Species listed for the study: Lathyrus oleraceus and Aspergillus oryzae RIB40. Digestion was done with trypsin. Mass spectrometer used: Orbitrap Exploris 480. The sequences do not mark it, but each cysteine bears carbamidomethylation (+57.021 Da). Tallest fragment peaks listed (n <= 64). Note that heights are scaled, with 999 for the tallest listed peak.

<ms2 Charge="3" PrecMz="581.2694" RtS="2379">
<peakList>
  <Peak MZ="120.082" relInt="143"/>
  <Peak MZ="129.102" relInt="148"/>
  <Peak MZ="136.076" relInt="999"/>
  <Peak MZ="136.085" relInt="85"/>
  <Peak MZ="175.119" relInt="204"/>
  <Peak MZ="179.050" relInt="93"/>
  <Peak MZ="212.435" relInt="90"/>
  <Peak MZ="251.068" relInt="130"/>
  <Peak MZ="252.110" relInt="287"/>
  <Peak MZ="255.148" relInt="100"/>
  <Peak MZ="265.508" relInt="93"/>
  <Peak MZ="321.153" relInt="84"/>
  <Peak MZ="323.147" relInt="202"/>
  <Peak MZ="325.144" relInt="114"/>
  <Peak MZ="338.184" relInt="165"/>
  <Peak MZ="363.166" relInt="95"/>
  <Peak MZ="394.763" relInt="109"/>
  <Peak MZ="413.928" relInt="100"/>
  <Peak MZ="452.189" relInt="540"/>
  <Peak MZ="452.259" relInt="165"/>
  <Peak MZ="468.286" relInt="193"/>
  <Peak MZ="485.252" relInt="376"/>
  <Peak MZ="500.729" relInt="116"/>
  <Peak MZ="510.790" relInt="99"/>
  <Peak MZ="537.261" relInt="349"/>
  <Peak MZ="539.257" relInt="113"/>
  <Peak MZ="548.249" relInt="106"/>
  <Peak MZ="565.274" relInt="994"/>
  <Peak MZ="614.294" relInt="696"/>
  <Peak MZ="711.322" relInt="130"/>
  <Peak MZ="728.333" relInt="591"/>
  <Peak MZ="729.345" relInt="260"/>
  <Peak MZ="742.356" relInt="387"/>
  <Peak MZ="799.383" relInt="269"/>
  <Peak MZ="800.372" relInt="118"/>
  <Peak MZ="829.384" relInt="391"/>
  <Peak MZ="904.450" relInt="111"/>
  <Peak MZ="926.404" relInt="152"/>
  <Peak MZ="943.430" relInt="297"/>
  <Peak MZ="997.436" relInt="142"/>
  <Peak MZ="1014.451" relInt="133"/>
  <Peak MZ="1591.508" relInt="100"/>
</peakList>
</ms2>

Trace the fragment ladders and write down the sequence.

The neutral mass of the precursor (m/z 581.2694, 3+) is 1740.786 Da.

y fragments, read from the C-terminus, starting with one water and one proton (19.018):
y1 175.119: +156.101 = R
y2 338.184: +163.065 = Y
y3 485.252: +147.068 = F
y4 614.294: +129.042 = E
y5 742.356: +128.062 = Q
y6 829.384: +87.028 = S
y7 943.430: +114.046 = N
Final y -> MH+: 798.36 = a gap, left open

Beginning at a proton (1.007), read the b ions from the N-terminus:
b2 252.110: +251.103 = possibly H + N
b3 323.147: +71.037 = A
b4 452.189: +129.042 = E
b5 565.274: +113.085 = L/I
b6 728.333: +163.059 = Y
b7 799.383: +71.050 = A

These singly charged ions give only part of the sequence: (251.103 Da)AELYANSQEFYR. Any L could be I.

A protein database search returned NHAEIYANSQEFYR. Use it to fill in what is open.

NH weighs 251.102, for the gap of 251.103.
Its calculated mass is 1740.786 Da, and the precursor gives 1740.786.

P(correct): 99%
Peak identities:
- 175.119: y1 +R
- 338.184: y2 +Y
- 485.252: y3 +F
- 614.294: y4 +E
- 742.356: y5 +Q
- 829.384: y6 +S
- 943.430: y7 +N
- 252.110: b2 +NH
- 323.147: b3 +A
- 452.189: b4 +E
- 565.274: b5 +I
- 728.333: b6 +Y
- 799.383: b7 +A
- 500.729: b9²⁺ +NS
- 321.153: y2-NH3
- 363.166: y5-NH3²⁺
- 926.404: y7-NH3
- 997.436: y8-NH3
- 548.249: b5-NH3
- 120.082: Imm-F
- 136.076: Imm-Y